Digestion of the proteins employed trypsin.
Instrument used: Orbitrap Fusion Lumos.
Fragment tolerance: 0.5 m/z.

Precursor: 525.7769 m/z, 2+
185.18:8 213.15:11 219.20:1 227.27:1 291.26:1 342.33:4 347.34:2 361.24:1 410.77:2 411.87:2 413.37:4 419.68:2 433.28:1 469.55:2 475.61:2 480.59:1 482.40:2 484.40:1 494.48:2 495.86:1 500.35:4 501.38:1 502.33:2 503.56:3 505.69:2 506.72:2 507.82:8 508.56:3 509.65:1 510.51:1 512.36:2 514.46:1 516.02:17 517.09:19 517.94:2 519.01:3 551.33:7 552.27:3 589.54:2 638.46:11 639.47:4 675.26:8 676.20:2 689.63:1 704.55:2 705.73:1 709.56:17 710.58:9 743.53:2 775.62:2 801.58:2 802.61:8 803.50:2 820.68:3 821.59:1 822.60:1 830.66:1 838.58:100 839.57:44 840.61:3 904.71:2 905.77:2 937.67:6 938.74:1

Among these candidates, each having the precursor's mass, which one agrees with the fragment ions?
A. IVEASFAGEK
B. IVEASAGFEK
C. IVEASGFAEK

Option C. Matches among the b and y ions: 13 for A, 14 for B and 16 for C.

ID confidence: confident, 99%
Fragment assignments:
| m/z | ion |
|---|---|
| 185.18 | a2 |
| 213.15 | b2 |
| 342.33 | b3 |
| 347.34 | y3 |
| 413.37 | b4 |
| 469.55 | y9²⁺ |
| 500.35 | b5 |
| 501.38 | b5 iso1 |
| 517.09 | prec-H2O²⁺ |
| 551.33 | y5 |
| 552.27 | y5 iso1 |
| 638.46 | y6 |
| 639.47 | y6 iso1 |
| 709.56 | y7 |
| 710.58 | y7 iso1 |
| 838.58 | y8 |
| 839.57 | y8 iso1 |
| 904.71 | b9 |
| 937.67 | y9 |
| 938.74 | y9 iso1 |